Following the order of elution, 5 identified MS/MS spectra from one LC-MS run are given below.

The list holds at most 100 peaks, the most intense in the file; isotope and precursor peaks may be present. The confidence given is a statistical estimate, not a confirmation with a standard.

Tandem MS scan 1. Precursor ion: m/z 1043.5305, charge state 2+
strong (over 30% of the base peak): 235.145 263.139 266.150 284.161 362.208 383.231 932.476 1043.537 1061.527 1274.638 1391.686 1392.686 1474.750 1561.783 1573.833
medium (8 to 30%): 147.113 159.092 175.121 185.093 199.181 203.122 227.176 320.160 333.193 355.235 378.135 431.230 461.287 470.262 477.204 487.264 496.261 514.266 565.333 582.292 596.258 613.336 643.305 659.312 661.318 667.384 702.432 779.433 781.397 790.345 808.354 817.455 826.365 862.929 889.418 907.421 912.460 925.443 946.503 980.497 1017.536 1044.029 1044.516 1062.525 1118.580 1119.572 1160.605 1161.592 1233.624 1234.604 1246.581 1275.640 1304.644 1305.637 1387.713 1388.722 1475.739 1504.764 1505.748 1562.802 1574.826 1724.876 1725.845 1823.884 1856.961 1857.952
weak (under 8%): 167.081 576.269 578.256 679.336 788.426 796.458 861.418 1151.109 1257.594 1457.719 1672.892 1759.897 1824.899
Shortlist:
  YVVYGLSADTAEDQLKWK (confidence 0.99)
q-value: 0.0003; Order not shown by the fragments: Y1-V2, Q14-L15
Peaks accounted for:
* 147.113 = y1 +K
* 333.193 = y2 +W
* 461.287 = y3 +K
* 702.432 = y5 +QL
* 817.455 = y6 +D
* 946.503 = y7 +E
* 1017.536 = y8 +A
* 1118.580 = y9 +T
* 1233.624 = y10 +D
* 1304.644 = y11 +A
* 1391.686 = y12 +S
* 1504.764 = y13 +L
* 1561.783 = y14 +G
* 781.397 = y14^2
* 862.929 = y15^2 +Y
* 912.460 = y16^2 +V
* 263.139 = b2 +YV
* 362.208 = b3 +V
* 582.292 = b5 +YG
* 235.145 = a2
* 320.160 = internal-VYG
* 159.092 = W immonium
* 1305.637 = y11 isotope
* 1392.686 = y12 isotope

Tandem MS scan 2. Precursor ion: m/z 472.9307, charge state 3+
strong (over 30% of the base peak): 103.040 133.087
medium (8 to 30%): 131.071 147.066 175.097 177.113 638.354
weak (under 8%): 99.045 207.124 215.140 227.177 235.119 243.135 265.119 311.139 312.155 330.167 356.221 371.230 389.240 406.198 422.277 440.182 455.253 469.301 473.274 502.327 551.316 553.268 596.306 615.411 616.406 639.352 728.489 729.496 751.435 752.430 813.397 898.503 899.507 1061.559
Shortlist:
  ILEYFISEFKK (confidence 0.90)
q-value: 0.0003; Order not shown by the fragments: F9-K11
Peaks accounted for:
* 422.277 = y3 +FKK
* 551.316 = y4 +E
* 638.354 = y5 +S
* 751.435 = y6 +I
* 898.503 = y7 +F
* 1061.559 = y8 +Y
* 227.177 = b2 +IL
* 356.221 = b3 +E
* 639.352 = y5 isotope
* 899.507 = y7 isotope

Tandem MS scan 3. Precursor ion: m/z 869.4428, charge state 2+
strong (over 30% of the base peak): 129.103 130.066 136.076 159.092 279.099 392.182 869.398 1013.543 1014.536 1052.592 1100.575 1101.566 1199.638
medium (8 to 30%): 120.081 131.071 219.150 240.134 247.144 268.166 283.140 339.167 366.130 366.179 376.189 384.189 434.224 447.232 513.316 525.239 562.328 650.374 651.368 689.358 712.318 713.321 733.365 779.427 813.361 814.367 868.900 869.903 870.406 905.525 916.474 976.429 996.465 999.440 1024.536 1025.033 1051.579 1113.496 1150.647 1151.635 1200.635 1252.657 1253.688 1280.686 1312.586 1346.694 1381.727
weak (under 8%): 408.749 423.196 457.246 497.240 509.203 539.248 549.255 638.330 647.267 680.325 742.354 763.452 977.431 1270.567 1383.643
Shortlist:
  YDIFVSPNIGTIEGGR (confidence 0.90)
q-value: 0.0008; Order not shown by the fragments: Y1-D2, N8-I9, G10-R16
Peaks accounted for:
* 689.358 = y7
* 916.474 = y9 +NI
* 1013.543 = y10 +P
* 1100.575 = y11 +S
* 1199.638 = y12 +V
* 1346.694 = y13 +F
* 279.099 = b2 +YD
* 392.182 = b3 +I
* 539.248 = b4 +F
* 638.330 = b5 +V
* 376.189 = internal-DIF
* 120.081 = F immonium
* 136.076 = Y immonium
* 1200.635 = y12 isotope

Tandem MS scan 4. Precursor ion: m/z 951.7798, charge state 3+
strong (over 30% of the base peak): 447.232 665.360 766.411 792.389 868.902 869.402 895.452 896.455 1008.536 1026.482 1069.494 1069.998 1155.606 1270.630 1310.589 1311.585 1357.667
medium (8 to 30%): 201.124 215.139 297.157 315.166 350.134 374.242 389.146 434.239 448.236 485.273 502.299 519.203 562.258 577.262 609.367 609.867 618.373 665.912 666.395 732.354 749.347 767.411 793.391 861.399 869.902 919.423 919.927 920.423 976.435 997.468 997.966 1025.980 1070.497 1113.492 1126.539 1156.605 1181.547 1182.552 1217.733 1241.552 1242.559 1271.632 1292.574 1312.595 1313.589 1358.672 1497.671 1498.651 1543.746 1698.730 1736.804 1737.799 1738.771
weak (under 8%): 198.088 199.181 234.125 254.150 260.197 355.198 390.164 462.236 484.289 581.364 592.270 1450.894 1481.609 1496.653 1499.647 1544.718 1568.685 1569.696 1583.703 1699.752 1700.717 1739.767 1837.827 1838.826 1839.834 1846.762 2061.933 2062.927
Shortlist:
  VTNFDKSPYEEWSDFLETYQNLK (confidence 0.99)
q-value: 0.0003; Order not shown by the fragments: V1-T2, K6-S7, P8-E10, L22-K23
Peaks accounted for:
* 260.197 = y2 +LK
* 374.242 = y3 +N
* 502.299 = y4 +Q
* 665.360 = y5 +Y
* 766.411 = y6 +T
* 895.452 = y7 +E
* 1008.536 = y8 +L
* 1155.606 = y9 +F
* 1270.630 = y10 +D
* 1357.667 = y11 +S
* 1543.746 = y12 +W
* 2061.933 = y16
* 201.124 = b2 +VT
* 315.166 = b3 +N
* 462.236 = b4 +F
* 577.262 = b5 +D
* 792.389 = b7 +KS
* 1181.547 = b10 +PYE
* 1310.589 = b11 +E
* 1583.703 = b13 +WS
* 1698.730 = b14 +D
* 484.289 = y4-H2O
* 485.273 = y4-NH3
* 297.157 = b3-H2O
* 1292.574 = b11-H2O
* 434.239 = a4
* 350.134 = internal-SDF
* 389.146 = internal-WSD
* 390.164 = internal-PYE
* 767.411 = y6 isotope
* 793.391 = b7 isotope
* 896.455 = y7 isotope
* 1156.605 = y9 isotope
* 1182.552 = b10 isotope
* 1271.632 = y10 isotope
* 1311.585 = b11 isotope
* 1312.595 = b11 2nd isotope
* 1313.589 = b11 3rd isotope
* 1358.672 = y11 isotope
* 2062.927 = y16 isotope

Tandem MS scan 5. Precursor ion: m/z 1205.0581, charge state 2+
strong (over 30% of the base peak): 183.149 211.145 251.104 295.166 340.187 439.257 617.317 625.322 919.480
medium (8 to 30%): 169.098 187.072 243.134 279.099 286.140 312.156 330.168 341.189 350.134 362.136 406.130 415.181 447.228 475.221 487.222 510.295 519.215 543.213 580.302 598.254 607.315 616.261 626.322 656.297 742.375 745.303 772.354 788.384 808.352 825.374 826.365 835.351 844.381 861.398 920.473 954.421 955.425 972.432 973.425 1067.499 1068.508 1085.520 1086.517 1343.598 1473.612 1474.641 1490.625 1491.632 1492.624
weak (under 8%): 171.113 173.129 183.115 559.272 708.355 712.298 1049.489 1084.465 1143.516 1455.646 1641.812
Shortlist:
  IESYYSTQIEEM(+15.99)PLEVADYL (confidence 0.99)
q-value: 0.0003; Order not shown by the fragments: I1-E2, S6-T7, P13-E15, V16-D18, Y19-L20
Peaks accounted for:
* 295.166 = y2 +YL
* 580.302 = y5 +VAD
* 919.480 = y8 +PLE
* 243.134 = b2 +IE
* 330.168 = b3 +S
* 656.297 = b5 +YY
* 844.381 = b7 +ST
* 972.432 = b8 +Q
* 1085.520 = b9 +I
* 1343.598 = b11 +EE
* 1490.625 = b12 +M(+15.99)
* 312.156 = b3-H2O
* 475.221 = b4-H2O
* 826.365 = b7-H2O
* 954.421 = b8-H2O
* 1067.499 = b9-H2O
* 1473.612 = b12-NH3
* 286.140 = internal-VAD
* 340.187 = internal-PLE
* 350.134 = internal-ADY
* 406.130 = internal-EEM(+15.99)
* 415.181 = internal-EVAD
* 439.257 = internal-PLEV
* 487.222 = internal-EM(+15.99)PL
* 510.295 = internal-PLEVA
* 519.215 = internal-IEEM(+15.99)
* 543.213 = internal-ESYY
* 625.322 = internal-PLEVAD
* 341.189 = internal-PLE isotope
* 626.322 = internal-PLEVAD isotope
* 955.425 = b8-H2O isotope
* 1068.508 = b9-H2O isotope
* 1086.517 = b9 isotope
* 1491.632 = b12 isotope
* 1492.624 = b12 2nd isotope

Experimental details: The biological material was derived from Plasmodium falciparum 3D7. Conditions of this sample: strain: 3D7. Cleavage enzyme: trypsin. Fragmentation by HCD; spectra measured on Q Exactive HF-X.